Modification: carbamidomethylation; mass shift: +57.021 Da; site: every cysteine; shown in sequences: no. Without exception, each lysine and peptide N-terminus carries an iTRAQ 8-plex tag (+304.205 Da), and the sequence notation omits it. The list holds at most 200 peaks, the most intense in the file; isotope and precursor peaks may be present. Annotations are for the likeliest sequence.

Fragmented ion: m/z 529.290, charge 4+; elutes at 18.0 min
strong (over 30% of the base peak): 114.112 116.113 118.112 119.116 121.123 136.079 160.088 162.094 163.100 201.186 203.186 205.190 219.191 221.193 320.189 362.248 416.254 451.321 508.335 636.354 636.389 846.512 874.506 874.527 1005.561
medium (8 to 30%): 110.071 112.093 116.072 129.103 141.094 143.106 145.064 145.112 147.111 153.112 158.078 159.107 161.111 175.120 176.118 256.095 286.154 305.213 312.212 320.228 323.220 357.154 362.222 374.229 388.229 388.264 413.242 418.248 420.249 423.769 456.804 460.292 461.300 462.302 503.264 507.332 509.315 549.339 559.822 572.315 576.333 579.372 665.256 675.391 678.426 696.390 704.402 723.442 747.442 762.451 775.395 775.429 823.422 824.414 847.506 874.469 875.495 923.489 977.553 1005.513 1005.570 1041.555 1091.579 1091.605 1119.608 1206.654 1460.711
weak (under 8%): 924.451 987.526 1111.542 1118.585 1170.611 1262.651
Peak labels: y1 +K at 451.321, y2 +G at 508.335, y3 +A at 579.372, y4 +G at 636.389, y5 +S at 723.442, y5^2+ at 362.222, b2 +RD at 576.333, b3 +Q at 704.402, b4 +A at 775.429, b4^2+ at 388.229, b5 +V at 874.506, b6 +M at 1005.561, b7^2+ +I at 559.822, y9-18 at 1091.605, b6-18 at 987.526, b14-18^2+ at 823.422, a4 at 747.442, a5 at 846.512, a6 at 977.553, cleaved tag at 305.213, tag reporter at 114.112, tag reporter at 116.113, tag reporter at 118.112, tag reporter at 119.116, tag reporter at 121.123
Best hit: RDQAVMISGESGAGK
Certainty: very high, 99%
Next best: nothing close
Modifications: only the fixed ones
Monoisotopic mass: 2113.1411 Da
Species: Felis catus
Neutral mass: 2113.131 Da

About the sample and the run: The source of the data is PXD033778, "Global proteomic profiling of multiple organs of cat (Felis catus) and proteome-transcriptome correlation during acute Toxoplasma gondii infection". Taxonomy: Felis catus. The sample: time: 7 days post-infection. For digestion, trypsin was used. Note that the instrument was TripleTOF 5600.